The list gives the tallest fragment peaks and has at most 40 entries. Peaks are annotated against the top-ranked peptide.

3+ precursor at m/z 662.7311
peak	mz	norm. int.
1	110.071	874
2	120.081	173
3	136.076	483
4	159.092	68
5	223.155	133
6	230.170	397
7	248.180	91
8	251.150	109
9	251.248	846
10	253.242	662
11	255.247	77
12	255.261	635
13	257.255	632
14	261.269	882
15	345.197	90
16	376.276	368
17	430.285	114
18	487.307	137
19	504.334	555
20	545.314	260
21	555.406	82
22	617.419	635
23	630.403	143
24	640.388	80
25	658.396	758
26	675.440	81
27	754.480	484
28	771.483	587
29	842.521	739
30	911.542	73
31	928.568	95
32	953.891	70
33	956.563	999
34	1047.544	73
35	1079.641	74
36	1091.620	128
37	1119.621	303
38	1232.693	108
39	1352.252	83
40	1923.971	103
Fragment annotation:
956.563,b7
110.071,Imm-H
658.396,b4
842.521,b6
617.419,y3
771.483,b5
504.334,y2
754.480,y4
136.076,Imm-Y
230.170,whole tag
376.276,y1
1119.621,b8
545.314,b3
630.403,a4
487.307,y2-NH3
223.155,int(IH-CO)
430.285,a2
251.150,int(IH)
928.568,a7
345.197,b1
640.388,b4-H2O
Sequences that fit: {"[TMT6plex]-DISILANYIHLQK[TMT6plex]": "99%"}
Error: -0.0 ppm | Intensity explained: 63% | Cleavages seen: 11 of 12 | Residues whose order the peaks leave open: I2-S3

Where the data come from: The sample analysed here came from Mytilus galloprovincialis. Conditions of this sample: run type: fraction series; material: gills; mixed conditions: control, solvent control (acetone) and TDCPP 10 µg/L at 7 and 28 days; extract: high pH reversed-phase peptide fraction; fraction: fraction 7. The peptides come from proteins digested with trypsin. Data were collected on LTQ Orbitrap Elite.